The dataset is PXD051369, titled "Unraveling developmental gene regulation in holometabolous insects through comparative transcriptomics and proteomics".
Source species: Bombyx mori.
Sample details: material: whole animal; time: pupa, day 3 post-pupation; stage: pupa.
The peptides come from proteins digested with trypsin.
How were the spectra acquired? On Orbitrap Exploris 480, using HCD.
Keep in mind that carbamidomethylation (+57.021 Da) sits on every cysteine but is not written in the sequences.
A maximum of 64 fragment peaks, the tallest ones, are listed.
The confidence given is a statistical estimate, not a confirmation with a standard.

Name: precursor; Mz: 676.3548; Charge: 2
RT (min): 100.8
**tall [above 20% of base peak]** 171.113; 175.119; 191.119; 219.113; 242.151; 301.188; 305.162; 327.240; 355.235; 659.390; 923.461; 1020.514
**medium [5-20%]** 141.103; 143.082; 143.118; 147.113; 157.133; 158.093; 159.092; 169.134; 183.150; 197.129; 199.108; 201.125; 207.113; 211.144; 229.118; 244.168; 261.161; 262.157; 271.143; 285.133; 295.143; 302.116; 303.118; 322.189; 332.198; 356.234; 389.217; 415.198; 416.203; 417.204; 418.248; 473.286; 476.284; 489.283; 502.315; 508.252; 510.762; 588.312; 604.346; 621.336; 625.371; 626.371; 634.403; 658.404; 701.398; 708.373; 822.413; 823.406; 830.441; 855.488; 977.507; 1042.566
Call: FALPTNSLFADR
Estimated probability: 99%
Other contenders: none
Chemical formula: C62H94N16O18
Monoisotopic mass: 1350.6932 Da
Stretches of unproven order: F1-A2, F9-D11
Fragment annotation: 158.093 [y(1)-17] | 175.119 [y(1)] | 191.119 [a(2)] | 219.113 [b(2)] | 332.198 [b(3)] | 508.252 [y(4)] | 510.762 [y(9)^2] | 621.336 [y(5)] | 708.373 [y(6)] | 822.413 [y(7)] | 923.461 [y(8)] | 1020.514 [y(9)]